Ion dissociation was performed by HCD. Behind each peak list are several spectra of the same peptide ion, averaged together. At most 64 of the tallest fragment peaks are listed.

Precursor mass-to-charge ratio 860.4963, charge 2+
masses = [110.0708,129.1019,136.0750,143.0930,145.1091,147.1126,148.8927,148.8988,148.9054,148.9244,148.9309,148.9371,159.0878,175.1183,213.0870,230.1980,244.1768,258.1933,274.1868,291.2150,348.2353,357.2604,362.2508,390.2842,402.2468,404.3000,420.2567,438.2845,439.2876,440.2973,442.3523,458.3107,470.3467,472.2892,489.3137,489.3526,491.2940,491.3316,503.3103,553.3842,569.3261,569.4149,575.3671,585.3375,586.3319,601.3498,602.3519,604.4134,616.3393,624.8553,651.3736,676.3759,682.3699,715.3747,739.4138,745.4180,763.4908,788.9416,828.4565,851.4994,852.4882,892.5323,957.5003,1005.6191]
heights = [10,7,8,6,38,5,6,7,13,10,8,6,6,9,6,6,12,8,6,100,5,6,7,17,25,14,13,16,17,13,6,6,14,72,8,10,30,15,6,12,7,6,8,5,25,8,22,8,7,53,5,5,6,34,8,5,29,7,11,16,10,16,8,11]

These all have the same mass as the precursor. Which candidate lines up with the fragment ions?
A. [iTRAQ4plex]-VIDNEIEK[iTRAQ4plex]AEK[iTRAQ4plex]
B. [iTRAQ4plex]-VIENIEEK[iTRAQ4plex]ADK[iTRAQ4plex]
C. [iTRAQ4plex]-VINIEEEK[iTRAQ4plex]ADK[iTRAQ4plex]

A fits best. A count of matched b and y ions gives 16 for A, 5 for B and 5 for C.

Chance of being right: 99%
Marked peaks: 291.2150 is y1, 420.2567 is y2, 491.2940 is y3, 763.4908 is y4, 892.5323 is y5, 1005.6191 is y6, 503.3103 is y6 2+, 624.8553 is y8 2+, 682.3699 is y9 2+, 244.1768 is b1, 357.2604 is b2, 472.2892 is b3, 586.3319 is b4, 715.3747 is b5, 828.4565 is b6, 957.5003 is b7, 274.1868 is y1-NH3, 402.2468 is y2-H2O, 616.3393 is y8-NH3 2+, 145.1091 is intact tag